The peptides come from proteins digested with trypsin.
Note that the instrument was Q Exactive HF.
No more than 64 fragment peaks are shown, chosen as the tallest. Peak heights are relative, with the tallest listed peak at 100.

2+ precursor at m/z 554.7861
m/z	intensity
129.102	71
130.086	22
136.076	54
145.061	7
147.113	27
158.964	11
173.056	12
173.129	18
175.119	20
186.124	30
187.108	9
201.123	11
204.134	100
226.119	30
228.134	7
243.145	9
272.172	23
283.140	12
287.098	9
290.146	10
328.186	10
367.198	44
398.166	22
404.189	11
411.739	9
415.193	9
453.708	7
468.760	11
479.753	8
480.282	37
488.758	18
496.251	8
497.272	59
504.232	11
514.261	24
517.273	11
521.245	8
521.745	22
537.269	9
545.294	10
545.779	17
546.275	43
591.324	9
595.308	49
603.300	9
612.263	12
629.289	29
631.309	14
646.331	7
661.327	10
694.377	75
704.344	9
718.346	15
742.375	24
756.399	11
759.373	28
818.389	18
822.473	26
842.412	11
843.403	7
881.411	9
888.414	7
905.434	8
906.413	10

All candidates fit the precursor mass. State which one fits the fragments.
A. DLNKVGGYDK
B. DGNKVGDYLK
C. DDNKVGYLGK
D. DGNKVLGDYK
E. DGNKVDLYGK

E (DGNKVDLYGK). Totals of matched b and y ions: 2 for A, 11 for B, 6 for C, 11 for D and 17 for E.

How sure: 0.99
Assignments: 147.113 (y1); 204.134 (y2); 367.198 (y3); 480.282 (y4); 595.308 (y5); 694.377 (y6); 822.473 (y7); 411.739 (y7 2+); 468.760 (y8 2+); 497.272 (y9 2+); 173.056 (b2); 287.098 (b3); 415.193 (b4); 514.261 (b5); 629.289 (b6); 742.375 (b7); 905.434 (b8); 129.102 (y1-H2O); 130.086 (y1-NH3); 186.124 (y2-H2O); 187.108 (y2-NH3); 488.758 (y9-NH3 2+); 398.166 (b4-NH3); 496.251 (b5-H2O); 612.263 (b6-NH3); 888.414 (b8-NH3); 145.061 (a2); 545.779 (precursor-H2O 2+); 546.275 (precursor-NH3 2+); 243.145 (int. NK); 328.186 (int. VDL); 136.076 (immonium Y)